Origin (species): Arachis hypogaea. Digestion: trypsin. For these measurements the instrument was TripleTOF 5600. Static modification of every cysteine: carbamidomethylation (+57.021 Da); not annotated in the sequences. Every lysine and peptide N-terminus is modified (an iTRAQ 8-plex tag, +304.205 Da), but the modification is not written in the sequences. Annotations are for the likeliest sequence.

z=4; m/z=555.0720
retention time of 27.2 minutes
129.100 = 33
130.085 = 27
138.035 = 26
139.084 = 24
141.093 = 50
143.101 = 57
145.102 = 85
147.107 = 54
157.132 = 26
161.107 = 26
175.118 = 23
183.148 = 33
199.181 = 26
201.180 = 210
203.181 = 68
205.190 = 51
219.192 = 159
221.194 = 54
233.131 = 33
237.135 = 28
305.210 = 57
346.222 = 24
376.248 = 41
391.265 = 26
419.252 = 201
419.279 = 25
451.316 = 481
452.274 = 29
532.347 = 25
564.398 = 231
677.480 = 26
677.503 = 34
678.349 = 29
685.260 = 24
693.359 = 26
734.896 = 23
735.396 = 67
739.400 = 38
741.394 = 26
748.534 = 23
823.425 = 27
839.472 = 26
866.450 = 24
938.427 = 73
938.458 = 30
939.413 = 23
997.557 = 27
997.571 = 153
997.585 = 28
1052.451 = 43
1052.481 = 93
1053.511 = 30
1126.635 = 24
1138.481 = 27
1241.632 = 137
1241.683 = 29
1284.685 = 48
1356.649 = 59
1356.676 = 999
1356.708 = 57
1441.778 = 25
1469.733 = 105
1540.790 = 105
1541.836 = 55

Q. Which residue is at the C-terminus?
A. K, lysine.

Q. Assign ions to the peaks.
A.
  305.210 cleaved tag
  391.265 a1
  419.252 b1
  451.316 y1
  564.398 y2
  677.480 y3
  685.260 internal PLDEDD
  748.534 y4
  997.571 b6
  1126.635 b7
  1241.632 b8
  1356.676 b9
  1469.733 b10
  1540.790 b11

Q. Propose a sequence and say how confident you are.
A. NPRPLDEDDIALLK
Match confidence: 0.99
Close rivals: nothing close

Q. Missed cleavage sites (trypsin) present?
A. No, none.

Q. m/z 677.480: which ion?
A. The peak at m/z 677.480 is assigned to y3, which represents the last 3 residues (LLK), charge 1+.

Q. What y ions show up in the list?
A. y1, y2, y3 and y4.

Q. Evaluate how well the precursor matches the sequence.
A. Error in ppm: -1.7 (calculated m/z 555.0729).